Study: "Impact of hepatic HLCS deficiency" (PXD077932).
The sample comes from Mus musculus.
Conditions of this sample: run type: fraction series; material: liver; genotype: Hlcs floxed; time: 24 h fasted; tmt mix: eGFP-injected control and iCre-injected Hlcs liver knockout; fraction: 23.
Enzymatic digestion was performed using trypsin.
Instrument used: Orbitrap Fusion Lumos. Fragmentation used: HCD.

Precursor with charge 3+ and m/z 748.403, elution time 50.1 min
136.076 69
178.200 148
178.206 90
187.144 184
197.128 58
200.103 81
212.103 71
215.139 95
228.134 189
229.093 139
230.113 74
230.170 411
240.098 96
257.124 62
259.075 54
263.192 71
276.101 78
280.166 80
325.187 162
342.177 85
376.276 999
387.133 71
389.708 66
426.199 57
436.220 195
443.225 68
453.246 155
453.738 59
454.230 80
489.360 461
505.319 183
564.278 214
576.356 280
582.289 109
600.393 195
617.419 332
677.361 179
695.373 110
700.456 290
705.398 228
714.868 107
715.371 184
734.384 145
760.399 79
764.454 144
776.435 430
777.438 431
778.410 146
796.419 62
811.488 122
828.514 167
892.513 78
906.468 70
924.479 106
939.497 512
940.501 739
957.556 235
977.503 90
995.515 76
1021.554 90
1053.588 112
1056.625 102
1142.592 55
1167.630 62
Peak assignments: y1 at 376.28; y2 at 489.36; y3 at 617.42; y4 at 764.45; y5 at 892.51; y6 at 1021.55; b4 at 454.23; b5 at 582.29; b6 at 695.37; b7 at 796.42; b8 at 924.48; b9 at 995.52; y3-NH3 at 600.39; y4-CH4SO at 700.46; y5-CH4SO at 828.51; y6-CH4SO at 957.56; y7-CH4SO at 1056.63; b4-H2O at 436.22; b5-H2O at 564.28; b6-H2O at 677.36; b7-H2O at 778.41; b8-H2O at 906.47; b9-H2O at 977.50; PVQ internal at 325.19; PVQQ internal at 453.25; intact tag at 230.17
Proposed sequence: EPVQQLTQAQVEQM[+15.9949]QLK[+229.1629] - almost certain
Chemical formula: C93[13C]4H164N25[15N]O32S | Backbone bonds with an ion: 12 of 16 | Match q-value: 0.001 | Protein: Spermidine synthase (Srm, Q64674) | Position in protein: 261-277 | Protein's organism: Mus musculus | Observed mass: 2242.187 Da | Order not fixed by the main ion series: E1-Q4, Q10-V11